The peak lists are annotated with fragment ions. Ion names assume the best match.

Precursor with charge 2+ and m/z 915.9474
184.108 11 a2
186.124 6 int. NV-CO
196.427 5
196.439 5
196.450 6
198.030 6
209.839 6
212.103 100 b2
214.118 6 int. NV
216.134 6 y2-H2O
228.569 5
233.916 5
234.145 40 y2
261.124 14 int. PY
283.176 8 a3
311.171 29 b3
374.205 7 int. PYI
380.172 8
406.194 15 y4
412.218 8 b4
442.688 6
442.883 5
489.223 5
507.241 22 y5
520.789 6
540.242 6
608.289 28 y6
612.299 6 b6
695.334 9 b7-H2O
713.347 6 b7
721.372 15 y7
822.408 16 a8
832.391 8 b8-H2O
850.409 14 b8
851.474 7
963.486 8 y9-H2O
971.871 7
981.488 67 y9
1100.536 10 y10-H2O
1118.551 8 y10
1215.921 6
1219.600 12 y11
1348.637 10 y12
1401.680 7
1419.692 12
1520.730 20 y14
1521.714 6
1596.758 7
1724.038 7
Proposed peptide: PNVTAETHPYITTGDSK (0.99)
Molecular formula: C79H123N21O29 | Calculated monoisotopic mass: 1829.8796 Da | Error: +0.4 ppm | Matched intensity: 79% | Cleavages seen: 12 of 16 | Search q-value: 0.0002 | Measured neutral mass: 1829.880 Da | Order not shown by the fragments: P1-N2, P9-Y10, G14-D15, S16-K17

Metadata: The sample comes from Chlorobaculum tepidum TLS. Enzyme: trypsin. Tandem mass spectra were obtained by HCD.